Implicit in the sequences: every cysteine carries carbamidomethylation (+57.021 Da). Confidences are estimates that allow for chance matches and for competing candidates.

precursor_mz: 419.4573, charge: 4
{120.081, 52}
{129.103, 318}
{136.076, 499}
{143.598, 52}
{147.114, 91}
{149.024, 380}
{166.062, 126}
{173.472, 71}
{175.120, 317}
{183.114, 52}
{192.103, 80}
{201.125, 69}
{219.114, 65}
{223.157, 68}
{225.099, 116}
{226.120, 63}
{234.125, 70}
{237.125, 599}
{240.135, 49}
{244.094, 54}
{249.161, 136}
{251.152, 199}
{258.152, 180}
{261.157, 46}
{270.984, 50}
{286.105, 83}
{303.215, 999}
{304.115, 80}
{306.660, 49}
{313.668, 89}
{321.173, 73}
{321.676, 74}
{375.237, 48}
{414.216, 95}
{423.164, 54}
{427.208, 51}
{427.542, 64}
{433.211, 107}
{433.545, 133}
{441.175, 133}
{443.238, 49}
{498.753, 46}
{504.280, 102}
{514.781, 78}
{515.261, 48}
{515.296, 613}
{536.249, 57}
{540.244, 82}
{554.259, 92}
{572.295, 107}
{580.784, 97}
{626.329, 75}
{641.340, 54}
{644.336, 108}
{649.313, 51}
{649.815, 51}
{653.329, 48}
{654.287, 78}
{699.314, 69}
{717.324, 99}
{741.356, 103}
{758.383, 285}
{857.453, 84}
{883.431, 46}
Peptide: TYIHSSEVNEPDKR
Chance of being right: 99%
Close rivals: nothing close
Molecular formula: C71H111N21O26 | Calculated monoisotopic mass: 1673.8009 Da | Share of listed intensity explained: 63% | Backbone bonds with an ion: 8 of 13 | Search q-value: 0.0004 | Protein's organism: Kuenenia stuttgartiensis | Measured neutral mass: 1673.800 Da
Interpreted peaks: y2 at 303.22, y4 at 515.30, a2 at 237.13, imm Y at 136.08, y1 at 175.12, y6 at 758.38, internal IH at 251.15, y4(2+) at 258.15, internal HSSE at 441.18, y11(3+)+i at 433.55, internal HS at 225.10, y5 at 644.34, y11(3+) at 433.21, y6-NH3 at 741.36, y10(2+) at 580.78, internal YIH at 414.22, y5-H2O(2+) at 313.67, y7 at 857.45, internal SSE-H2O at 286.11, internal SSE at 304.12, y5-H2O at 626.33, internal IH-CO at 223.16, internal NE at 244.09, y2-NH3(2+) at 143.60, y11(2+)+i at 649.82, y11(2+) at 649.31, b4 at 515.26

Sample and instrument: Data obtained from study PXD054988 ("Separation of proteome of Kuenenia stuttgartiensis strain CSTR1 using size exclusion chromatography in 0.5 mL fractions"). Biological source: Candidatus Kuenenia stuttgartensis. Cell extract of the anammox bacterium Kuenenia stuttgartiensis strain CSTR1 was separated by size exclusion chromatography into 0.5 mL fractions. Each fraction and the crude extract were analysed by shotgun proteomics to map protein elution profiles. Recorded for this sample: run type: fraction series; strain: CSTR1; material: cell extract; extract: size exclusion fraction F4 (0.5 mL); fraction: F4. enzyme=trypsin. Spectra were recorded on Orbitrap Fusion using HCD fragmentation.